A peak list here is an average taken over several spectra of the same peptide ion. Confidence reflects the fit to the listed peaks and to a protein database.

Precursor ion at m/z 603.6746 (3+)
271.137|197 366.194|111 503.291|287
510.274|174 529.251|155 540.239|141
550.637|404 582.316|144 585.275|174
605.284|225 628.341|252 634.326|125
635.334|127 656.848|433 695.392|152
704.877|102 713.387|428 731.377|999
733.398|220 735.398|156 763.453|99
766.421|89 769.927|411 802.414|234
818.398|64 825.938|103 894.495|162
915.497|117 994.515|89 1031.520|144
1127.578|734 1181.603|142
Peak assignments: 271.137: b3, 366.194: y6²⁺, 503.291: y4, 585.275: int(PMAWV), 628.341: y11²⁺, 634.326: y5, 656.848: y12²⁺, 704.877: y13-NH3²⁺, 713.387: y13²⁺, 731.377: y6, 769.927: y14²⁺, 802.414: y7, 894.495: b9, 915.497: y8, 1127.578: y10
Candidates: {"AAQILGKPDLAPMAWVK": 0.99}
PTMs: none
Chemical formula: C84H137N21O21S
Theoretical neutral mass: 1808.0019 Da

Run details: The sample under study is from Zea mays. The data were collected using CID fragmentation.